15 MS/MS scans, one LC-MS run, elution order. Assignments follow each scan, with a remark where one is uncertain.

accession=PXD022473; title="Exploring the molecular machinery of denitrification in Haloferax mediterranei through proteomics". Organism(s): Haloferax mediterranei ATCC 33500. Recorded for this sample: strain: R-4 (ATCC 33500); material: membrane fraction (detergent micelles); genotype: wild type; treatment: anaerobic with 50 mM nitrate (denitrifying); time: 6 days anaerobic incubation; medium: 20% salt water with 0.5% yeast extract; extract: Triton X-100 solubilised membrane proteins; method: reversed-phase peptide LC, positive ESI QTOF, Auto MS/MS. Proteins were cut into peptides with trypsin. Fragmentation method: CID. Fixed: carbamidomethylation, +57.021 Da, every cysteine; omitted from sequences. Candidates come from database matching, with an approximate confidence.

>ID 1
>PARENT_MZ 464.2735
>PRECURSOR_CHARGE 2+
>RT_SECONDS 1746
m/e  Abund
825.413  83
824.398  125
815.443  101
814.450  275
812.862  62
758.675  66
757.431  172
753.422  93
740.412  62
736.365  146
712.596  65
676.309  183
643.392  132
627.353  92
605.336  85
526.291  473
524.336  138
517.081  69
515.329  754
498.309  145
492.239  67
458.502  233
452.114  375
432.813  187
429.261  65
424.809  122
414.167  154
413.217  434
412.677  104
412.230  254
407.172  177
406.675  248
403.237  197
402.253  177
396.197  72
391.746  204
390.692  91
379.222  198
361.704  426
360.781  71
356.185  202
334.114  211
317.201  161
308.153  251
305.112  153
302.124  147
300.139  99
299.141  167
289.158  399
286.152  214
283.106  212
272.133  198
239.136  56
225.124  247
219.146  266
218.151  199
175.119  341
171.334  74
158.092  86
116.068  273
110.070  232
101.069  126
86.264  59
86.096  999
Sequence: IGNQIINR
How sure: near certain, 99%
Precursor mass error: +2.9 ppm
Source protein: Glycosyl transferase (gtl, I3R4X6)
Position in protein: 128-135
Assignments:
imm(L/I): 86.096
y1-NH3: 158.092
y1: 175.119
y2-NH3: 272.133
y2: 289.158
y6²⁺: 379.222
y3: 402.253
b4: 413.217
y4-NH3: 498.309
y4: 515.329
b5: 526.291
y5: 643.392
y6-NH3: 740.412
b7: 753.422
y6: 757.431
y7: 814.450

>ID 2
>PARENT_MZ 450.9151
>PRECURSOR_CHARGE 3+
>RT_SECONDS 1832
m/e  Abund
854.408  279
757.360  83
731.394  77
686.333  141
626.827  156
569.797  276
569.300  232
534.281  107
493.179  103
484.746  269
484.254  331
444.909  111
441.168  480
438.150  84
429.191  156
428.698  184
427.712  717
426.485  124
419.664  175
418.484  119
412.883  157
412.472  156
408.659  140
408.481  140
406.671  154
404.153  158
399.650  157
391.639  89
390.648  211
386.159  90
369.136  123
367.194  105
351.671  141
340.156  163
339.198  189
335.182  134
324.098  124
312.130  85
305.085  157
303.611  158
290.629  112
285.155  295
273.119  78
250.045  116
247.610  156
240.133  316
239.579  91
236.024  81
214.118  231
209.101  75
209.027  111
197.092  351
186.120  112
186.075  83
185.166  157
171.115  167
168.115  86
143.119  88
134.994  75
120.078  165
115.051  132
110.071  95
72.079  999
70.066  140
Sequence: VNAVLPGAHETSR
How sure: very likely, 90%
Precursor mass error: +13.5 ppm
Source protein: Glucose dehydrogenase / 3-oxoacyl-[acyl-carrier protein] reductase (ywfD2, I3R1B1)
Position in protein: 180-192
Assignments:
imm(P): 70.066
imm(V): 72.079
imm(H): 110.071
a2: 186.120
b2-NH3: 197.092
b2: 214.118
b3: 285.155
b4-NH3: 367.194
y8²⁺: 427.712
parent-H2O³⁺: 444.909
y9²⁺: 484.254
y11²⁺: 569.300
y11²⁺ 13C: 569.797
y7: 757.360
y8: 854.408

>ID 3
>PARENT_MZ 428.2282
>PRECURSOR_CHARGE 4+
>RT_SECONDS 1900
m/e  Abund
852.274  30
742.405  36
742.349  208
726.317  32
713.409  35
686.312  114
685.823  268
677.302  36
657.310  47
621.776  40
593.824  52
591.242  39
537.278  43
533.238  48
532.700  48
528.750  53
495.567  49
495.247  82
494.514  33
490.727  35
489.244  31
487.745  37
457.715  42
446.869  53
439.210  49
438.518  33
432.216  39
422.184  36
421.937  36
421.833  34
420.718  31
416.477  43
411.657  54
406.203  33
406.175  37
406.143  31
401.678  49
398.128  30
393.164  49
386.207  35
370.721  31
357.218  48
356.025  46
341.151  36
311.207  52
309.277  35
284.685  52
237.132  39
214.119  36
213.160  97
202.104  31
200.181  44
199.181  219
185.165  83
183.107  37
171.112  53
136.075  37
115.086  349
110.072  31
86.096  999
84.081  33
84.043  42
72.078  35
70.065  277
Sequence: LIIGGGEGDRHEVETK
How sure: toss-up, 60%
Assignments:
imm(V): 72.078
imm(E-H2O): 84.043
imm(K-NH3): 84.081
imm(L/I): 86.096
imm(H): 110.072
a2: 199.181
y14³⁺: 495.247
y12²⁺: 657.310
y13-NH3²⁺: 677.302
y13²⁺: 685.823
y14²⁺: 742.349

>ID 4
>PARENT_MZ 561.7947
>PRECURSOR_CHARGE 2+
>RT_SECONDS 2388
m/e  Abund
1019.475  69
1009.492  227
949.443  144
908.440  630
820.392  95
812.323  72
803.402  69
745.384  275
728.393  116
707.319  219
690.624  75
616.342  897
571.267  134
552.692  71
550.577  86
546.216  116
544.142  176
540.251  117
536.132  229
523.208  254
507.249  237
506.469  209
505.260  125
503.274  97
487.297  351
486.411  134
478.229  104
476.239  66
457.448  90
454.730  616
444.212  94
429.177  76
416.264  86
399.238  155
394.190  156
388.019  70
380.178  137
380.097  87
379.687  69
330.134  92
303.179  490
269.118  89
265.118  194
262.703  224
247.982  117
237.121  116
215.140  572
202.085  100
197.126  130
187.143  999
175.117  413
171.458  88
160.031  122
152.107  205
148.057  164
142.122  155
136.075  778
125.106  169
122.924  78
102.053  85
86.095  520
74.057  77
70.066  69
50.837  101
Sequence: LTYEEAIQR
How sure: near certain, 99%
Precursor mass error: +2.8 ppm
Source protein: Aspartate--tRNA(Asp/Asn) ligase (aspS, I3R2A4)
Position in protein: 281-289
Assignments:
imm(L/I): 86.095
imm(Y): 136.075
y1: 175.117
a2: 187.143
b2-H2O: 197.126
b2: 215.140
internal TY: 265.118
y2: 303.179
y3-NH3: 399.238
y3: 416.264
y7²⁺: 454.730
y4: 487.297
y8²⁺: 505.260
b4: 507.249
internal TYEE: 523.208
y5: 616.342
b6: 707.319
y6: 745.384
b7: 820.392
y7: 908.440
y8: 1009.492

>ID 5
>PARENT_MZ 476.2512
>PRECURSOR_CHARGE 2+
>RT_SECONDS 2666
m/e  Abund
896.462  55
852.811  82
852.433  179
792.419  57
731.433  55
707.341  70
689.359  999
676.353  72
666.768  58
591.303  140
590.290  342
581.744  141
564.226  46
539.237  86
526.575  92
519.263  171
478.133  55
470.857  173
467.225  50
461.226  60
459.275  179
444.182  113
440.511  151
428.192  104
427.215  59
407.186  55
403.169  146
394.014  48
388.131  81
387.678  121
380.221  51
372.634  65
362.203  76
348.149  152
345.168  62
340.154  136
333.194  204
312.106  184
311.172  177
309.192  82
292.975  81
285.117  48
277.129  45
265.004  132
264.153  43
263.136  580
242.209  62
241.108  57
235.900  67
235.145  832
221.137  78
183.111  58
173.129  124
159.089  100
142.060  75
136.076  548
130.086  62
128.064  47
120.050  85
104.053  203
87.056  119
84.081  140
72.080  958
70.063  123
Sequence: VYVAADWK
How sure: near certain, 98%
Precursor mass error: +1.8 ppm
Source protein: Leucine--tRNA ligase (leuS, I3R1P3)
Position in protein: 841-848
Assignments:
imm(V): 72.080
imm(K-NH3): 84.081
y1-NH3: 130.086
imm(Y): 136.076
imm(W): 159.089
a2: 235.145
b2: 263.136
y2: 333.194
b3: 362.203
y4: 519.263
y5: 590.290
y6: 689.359
y7: 852.433

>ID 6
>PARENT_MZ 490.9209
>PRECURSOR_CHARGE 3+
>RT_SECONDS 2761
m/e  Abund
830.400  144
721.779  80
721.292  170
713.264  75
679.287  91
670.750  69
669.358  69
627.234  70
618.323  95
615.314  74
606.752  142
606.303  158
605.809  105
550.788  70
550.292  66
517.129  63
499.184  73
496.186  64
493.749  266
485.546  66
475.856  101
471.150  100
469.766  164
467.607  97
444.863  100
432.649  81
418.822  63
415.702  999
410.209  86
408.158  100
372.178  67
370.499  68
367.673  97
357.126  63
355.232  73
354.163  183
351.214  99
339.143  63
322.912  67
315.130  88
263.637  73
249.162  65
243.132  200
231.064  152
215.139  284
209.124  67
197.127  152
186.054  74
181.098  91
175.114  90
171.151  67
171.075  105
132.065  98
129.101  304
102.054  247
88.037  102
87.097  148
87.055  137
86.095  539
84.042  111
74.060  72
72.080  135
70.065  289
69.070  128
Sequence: EIEIGVPDEEGRK
How sure: near certain, 99%
Precursor mass error: +3.2 ppm
Source protein: AAA family ATPase (aaa, I3R764)
Position in protein: 351-363
Assignments:
imm(P): 70.065
imm(V): 72.080
y1²⁺: 74.060
imm(L/I): 86.095
a1: 102.054
y1-H2O: 129.101
internal VP: 197.127
a2: 215.139
b2: 243.132
b3-H2O: 354.163
b3: 372.178
y11³⁺: 410.209
y7²⁺: 415.702
y9²⁺: 493.749
y10²⁺: 550.292
y11-H2O²⁺: 605.809
y11-NH3²⁺: 606.303
y5: 618.323
y7: 830.400

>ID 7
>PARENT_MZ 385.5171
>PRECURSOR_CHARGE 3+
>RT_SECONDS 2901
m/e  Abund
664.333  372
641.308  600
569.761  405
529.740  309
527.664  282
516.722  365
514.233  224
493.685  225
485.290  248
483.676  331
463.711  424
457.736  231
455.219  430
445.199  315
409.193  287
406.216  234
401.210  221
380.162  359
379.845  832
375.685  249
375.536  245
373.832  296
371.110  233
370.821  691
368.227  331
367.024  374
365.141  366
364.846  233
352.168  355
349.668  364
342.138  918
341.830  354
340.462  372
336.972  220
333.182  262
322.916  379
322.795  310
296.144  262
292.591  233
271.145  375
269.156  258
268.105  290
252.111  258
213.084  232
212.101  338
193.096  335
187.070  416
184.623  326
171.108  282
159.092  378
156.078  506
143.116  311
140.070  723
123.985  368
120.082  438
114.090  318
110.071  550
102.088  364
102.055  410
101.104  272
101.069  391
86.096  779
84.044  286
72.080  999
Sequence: QTFHWLHEG
How sure: very likely, 90%
Precursor mass error: -0.9 ppm
Assignments:
imm(E-H2O): 84.044
imm(L/I): 86.096
a1: 101.069
imm(E): 102.055
imm(H): 110.071
imm(F): 120.082
imm(W): 159.092
y2-H2O: 187.070
b2-H2O: 212.101
b2-NH3: 213.084
y3: 342.138
parent-NH3³⁺: 379.845
y4: 455.219
b4: 514.233
y5: 641.308

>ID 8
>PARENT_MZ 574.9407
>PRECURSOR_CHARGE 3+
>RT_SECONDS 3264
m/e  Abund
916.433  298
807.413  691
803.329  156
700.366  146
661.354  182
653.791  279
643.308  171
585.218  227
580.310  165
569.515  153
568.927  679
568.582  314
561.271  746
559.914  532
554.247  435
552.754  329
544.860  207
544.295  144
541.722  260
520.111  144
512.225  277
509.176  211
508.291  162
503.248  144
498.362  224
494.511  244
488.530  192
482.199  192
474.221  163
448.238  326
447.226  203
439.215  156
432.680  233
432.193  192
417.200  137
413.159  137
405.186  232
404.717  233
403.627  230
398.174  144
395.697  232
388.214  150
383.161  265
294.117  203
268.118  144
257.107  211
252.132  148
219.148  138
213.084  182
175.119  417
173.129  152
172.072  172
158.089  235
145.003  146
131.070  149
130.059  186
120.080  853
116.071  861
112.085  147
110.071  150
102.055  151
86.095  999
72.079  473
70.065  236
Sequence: QAICGSDALFVNGSQR
How sure: very likely, 85%
Precursor mass error: -8.8 ppm
Source protein: Succinate dehydrogenase (sdhB, I3R8D6)
Position in protein: 110-125
Assignments:
imm(V): 72.079
imm(L/I): 86.095
imm(R-NH3): 112.085
imm(F): 120.080
y1: 175.119
y7-NH3²⁺: 395.697
y4: 447.226
b5-H2O: 512.225
y5: 561.271
y6-NH3: 643.308
b8: 803.329
y7: 807.413
b9: 916.433

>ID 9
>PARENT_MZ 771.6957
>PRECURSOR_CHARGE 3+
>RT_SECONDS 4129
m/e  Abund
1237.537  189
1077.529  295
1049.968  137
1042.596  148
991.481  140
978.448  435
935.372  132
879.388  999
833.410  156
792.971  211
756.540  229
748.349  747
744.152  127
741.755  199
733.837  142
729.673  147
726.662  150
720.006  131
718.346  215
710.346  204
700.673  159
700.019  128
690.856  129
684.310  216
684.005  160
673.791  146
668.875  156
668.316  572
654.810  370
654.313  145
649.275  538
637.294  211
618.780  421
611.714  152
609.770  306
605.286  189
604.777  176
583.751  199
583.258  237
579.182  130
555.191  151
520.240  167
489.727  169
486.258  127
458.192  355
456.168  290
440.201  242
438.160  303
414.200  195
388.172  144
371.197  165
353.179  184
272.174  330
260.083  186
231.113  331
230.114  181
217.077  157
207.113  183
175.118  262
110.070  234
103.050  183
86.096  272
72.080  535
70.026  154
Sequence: VHTGSDLPDGADAVVMVEDTER
How sure: very likely, 90%
Precursor mass error: +2.7 ppm
Source protein: Molybdenum cofactor biosynthesis protein MoaA (moeA2, I3R6Z1)
Position in protein: 101-122
Assignments:
imm(V): 72.080
imm(L/I): 86.096
imm(H): 110.070
y1: 175.118
y7²⁺: 440.201
y8²⁺: 489.727
y4: 520.240
b12²⁺: 583.258
b13-H2O²⁺: 609.770
b13²⁺: 618.780
y5: 649.275
b14²⁺: 668.316
b7: 710.346
y6: 748.349
y7: 879.388
y8: 978.448
y9: 1077.529

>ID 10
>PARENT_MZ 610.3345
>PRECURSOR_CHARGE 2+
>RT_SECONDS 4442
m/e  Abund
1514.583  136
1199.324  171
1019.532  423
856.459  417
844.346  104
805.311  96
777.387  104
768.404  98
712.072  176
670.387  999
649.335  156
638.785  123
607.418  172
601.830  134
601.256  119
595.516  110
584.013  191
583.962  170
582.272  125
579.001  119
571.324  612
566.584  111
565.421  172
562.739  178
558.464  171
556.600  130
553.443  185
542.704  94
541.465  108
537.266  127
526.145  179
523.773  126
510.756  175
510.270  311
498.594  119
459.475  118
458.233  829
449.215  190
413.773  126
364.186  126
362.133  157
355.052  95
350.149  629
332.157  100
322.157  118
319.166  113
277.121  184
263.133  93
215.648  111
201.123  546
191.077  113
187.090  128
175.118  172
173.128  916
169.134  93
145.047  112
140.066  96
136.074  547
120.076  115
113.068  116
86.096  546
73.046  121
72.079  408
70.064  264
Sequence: TVYWVLPGER
How sure: very likely, 90%
Precursor mass error: +12.1 ppm
Assignments:
imm(P): 70.064
imm(V): 72.079
imm(L/I): 86.096
imm(Y): 136.074
a2: 173.128
y1: 175.118
b2: 201.123
internal YW-CO: 322.157
internal YW: 350.149
b3: 364.186
internal VYW: 449.215
y4: 458.233
y8²⁺: 510.270
y5: 571.324
b5: 649.335
y6: 670.387
y7: 856.459
y8: 1019.532

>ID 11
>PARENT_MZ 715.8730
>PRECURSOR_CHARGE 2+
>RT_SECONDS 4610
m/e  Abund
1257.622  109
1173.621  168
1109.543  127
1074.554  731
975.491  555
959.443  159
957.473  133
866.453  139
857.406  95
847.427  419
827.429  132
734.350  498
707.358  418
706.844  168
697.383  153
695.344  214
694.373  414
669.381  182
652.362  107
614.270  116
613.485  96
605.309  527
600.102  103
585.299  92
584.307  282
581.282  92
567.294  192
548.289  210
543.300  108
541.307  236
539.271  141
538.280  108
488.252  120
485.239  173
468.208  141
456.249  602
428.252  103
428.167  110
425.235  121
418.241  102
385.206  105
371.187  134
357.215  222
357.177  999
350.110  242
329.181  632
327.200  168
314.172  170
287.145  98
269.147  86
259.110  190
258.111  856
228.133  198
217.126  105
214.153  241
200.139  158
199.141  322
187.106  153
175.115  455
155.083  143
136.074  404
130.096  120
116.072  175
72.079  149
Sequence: AADVVQLEGMLER
How sure: near certain, 99%
Precursor mass error: +5.5 ppm
Source protein: ABC-type D-xylose/L-arabinose transporter (malK, I3R823)
Position in protein: 117-129
Assignments:
imm(V): 72.079
internal VQ-CO: 200.139
internal VQ: 228.133
b3: 258.111
internal DVV: 314.172
a4: 329.181
b4: 357.177
internal ADVV: 385.206
a5: 428.252
b5: 456.249
y8²⁺: 488.252
y4: 548.289
b6: 584.307
y5: 605.309
b7: 697.383
parent-NH3²⁺: 707.358
y6: 734.350
y7: 847.427
y8-H2O: 957.473
y8: 975.491
y9: 1074.554
y10: 1173.621

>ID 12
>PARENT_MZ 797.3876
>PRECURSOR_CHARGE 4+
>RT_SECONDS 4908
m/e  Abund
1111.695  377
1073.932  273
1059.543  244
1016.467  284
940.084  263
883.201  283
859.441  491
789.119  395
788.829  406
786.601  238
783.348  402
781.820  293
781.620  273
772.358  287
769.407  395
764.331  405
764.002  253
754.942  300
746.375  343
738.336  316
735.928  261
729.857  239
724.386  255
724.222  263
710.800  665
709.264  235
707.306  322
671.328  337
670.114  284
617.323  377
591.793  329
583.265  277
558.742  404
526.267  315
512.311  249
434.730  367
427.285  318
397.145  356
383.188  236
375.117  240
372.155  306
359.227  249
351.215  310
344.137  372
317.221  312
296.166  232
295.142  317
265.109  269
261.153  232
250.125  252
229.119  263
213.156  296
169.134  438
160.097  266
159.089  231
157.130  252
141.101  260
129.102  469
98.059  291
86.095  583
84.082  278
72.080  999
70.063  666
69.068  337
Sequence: VVDEEVGFASPQSDQLAGVAGAEAIEGENAVK
How sure: toss-up, 60%
Assignments:
imm(P): 70.063
imm(V): 72.080
imm(K-NH3): 84.082
imm(L/I): 86.095
y1-H2O: 129.102
b3-H2O: 296.166
y3: 317.221
internal GENA: 372.155
y6: 617.323
b6: 671.328
y7: 746.375
y8: 859.441
y10: 1059.543

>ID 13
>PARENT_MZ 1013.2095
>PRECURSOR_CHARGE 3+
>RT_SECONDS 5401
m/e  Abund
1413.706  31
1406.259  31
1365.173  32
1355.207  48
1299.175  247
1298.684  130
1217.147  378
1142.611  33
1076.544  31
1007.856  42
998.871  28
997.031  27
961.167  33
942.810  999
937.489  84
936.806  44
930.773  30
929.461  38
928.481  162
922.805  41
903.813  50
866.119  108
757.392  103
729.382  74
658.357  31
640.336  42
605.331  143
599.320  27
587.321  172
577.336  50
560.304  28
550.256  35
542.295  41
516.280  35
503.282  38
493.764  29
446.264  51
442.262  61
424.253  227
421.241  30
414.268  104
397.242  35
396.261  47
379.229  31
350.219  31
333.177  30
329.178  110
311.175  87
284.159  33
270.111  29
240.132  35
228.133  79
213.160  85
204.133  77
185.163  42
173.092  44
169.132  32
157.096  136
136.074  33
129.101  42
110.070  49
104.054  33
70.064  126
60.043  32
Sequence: GVATLYPETIHIVTLADTGVEKPADLEGK
How sure: very likely, 90%
Precursor mass error: +1.6 ppm
Source protein: C4-dicarboxylate ABC transporter substrate-binding protein (imp, I3R8S8)
Position in protein: 140-168
Assignments:
imm(P): 70.064
imm(H): 110.070
a2: 129.101
imm(Y): 136.074
b2: 157.096
internal AT: 173.092
internal IV-CO: 185.163
y2: 204.133
internal IV: 213.160
b3: 228.133
b4-H2O: 311.175
b4: 329.178
y3: 333.177
internal HIV: 350.219
a5: 414.268
b5-H2O: 424.253
b5: 442.262
y4: 446.264
y9²⁺: 493.764
a6: 577.336
b6-H2O: 587.321
b6: 605.331
y7: 729.382
y19²⁺: 997.031
y11: 1142.611
y23²⁺: 1217.147
y24²⁺: 1298.684
y24²⁺ 13C: 1299.175
y25²⁺: 1355.207

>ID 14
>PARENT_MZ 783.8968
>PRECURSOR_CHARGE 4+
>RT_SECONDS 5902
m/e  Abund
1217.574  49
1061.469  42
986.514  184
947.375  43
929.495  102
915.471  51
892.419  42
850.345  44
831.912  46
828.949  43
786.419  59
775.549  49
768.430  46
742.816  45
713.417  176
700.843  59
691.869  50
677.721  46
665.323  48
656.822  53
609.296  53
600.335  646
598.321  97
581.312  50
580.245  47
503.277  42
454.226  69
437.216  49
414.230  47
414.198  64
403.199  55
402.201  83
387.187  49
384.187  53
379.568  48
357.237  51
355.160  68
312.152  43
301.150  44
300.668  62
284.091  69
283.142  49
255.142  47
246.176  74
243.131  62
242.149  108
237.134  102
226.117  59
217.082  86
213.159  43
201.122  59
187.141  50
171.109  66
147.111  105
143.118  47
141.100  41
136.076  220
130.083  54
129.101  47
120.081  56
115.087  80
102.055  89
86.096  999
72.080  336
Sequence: GGSVTTLGLEEDGIAAVYGNELGSEIPQEVK
How sure: very likely, 90%
Precursor mass error: +2.3 ppm
Source protein: ABC transporter (HFX_1477, I3R4M5)
Position in protein: 322-352
Assignments:
imm(V): 72.080
imm(L/I): 86.096
imm(E): 102.055
y1-H2O: 129.101
imm(Y): 136.076
y1: 147.111
internal VT: 201.122
internal SE: 217.082
internal PQ: 226.117
internal GIA: 242.149
internal LE: 243.131
b4-H2O: 283.142
y5²⁺: 300.668
b4: 301.150
internal PQE: 355.160
b5-H2O: 384.187
internal ELGS: 387.187
b5: 402.201
internal GNEL: 414.198
internal PQEV: 454.226
y4: 503.277
b7-H2O: 598.321
y5: 600.335
y6: 713.417
b9-H2O: 768.430
b10: 915.471
y8: 929.495
y9: 986.514

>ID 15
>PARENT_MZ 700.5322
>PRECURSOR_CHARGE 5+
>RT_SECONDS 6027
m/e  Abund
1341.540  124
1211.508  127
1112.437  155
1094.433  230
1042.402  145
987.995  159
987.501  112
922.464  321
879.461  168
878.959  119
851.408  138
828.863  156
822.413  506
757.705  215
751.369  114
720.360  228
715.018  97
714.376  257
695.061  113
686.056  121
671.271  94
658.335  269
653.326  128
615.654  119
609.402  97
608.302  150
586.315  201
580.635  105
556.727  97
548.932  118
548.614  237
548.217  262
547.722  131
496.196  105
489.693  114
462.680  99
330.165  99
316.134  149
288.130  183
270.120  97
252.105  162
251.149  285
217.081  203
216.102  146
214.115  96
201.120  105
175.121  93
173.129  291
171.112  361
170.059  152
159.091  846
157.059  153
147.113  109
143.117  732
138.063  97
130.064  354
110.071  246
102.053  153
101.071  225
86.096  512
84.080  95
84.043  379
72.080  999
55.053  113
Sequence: AVQESHDEESVEWESLSELVNHIVSTHHDR
How sure: very likely, 90%
Precursor mass error: +4.6 ppm
Assignments:
imm(V): 72.080
imm(E-H2O): 84.043
imm(L/I): 86.096
imm(Q): 101.071
imm(H): 110.071
a2: 143.117
imm(W): 159.091
b2: 171.112
y1: 175.121
internal ES: 217.081
internal HI: 251.149
internal ESL: 330.165
b10-H2O²⁺: 547.722
b10-NH3²⁺: 548.217
y14³⁺: 548.614
b10²⁺: 556.727
y15³⁺: 586.315
y10²⁺: 608.302
y17³⁺: 658.335
y12²⁺: 714.376
y18³⁺: 720.360
y14²⁺: 822.413
y7: 851.408
y15²⁺: 878.959
y15²⁺ 13C: 879.461
y16²⁺: 922.464
b10-H2O: 1094.433
b10: 1112.437
b11: 1211.508